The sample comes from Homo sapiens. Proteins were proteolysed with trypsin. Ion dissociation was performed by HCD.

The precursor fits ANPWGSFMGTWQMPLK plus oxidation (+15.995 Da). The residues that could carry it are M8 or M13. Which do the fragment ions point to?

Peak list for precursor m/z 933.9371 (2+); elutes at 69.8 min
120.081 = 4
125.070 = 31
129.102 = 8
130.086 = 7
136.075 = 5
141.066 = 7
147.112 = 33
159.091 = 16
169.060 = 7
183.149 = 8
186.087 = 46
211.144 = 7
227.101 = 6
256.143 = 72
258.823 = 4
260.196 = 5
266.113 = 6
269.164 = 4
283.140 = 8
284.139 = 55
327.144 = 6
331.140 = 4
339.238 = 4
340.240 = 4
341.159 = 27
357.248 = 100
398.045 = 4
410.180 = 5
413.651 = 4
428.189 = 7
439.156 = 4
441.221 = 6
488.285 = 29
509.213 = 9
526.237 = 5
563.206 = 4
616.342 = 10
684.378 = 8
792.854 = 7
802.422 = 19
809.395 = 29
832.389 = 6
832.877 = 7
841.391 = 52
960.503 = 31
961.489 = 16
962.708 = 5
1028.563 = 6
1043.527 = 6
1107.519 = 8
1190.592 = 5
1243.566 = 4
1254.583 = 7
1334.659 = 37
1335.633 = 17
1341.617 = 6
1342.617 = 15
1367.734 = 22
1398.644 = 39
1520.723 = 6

y4 at 488.285, y6 at 802.422 and y8 at 960.503 can be explained by M8 but not by M13. Localized to M8: ANPWGSFM(ox)GTWQMPLK.

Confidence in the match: firm
Assigned peaks:
mz,ion
147.11,y1
260.20,y2
357.25,y3
488.29,y4
616.34,y5
802.42,y6
960.50,y8
1107.52,y9
1254.58,y10
1341.62,y11
1398.64,y12
792.85,y13(2+)
841.39,y14(2+)
186.09,b2
283.14,b3
526.24,b5
129.10,y1-18
130.09,y1-17
339.24,y3-18
1043.53,y9-64
1190.59,y10-64
1520.72,y13-64
809.40,y14-64(2+)
832.39,y14-18(2+)
832.88,y14-17(2+)
169.06,b2-17
266.11,b3-17
509.21,b5-17
183.15,internal PL-28
211.14,internal PL
256.14,internal PW-28
284.14,internal PW
331.14,internal WGS
341.16,internal PWG
428.19,internal PWGS
120.08,imm(F)
159.09,imm(W)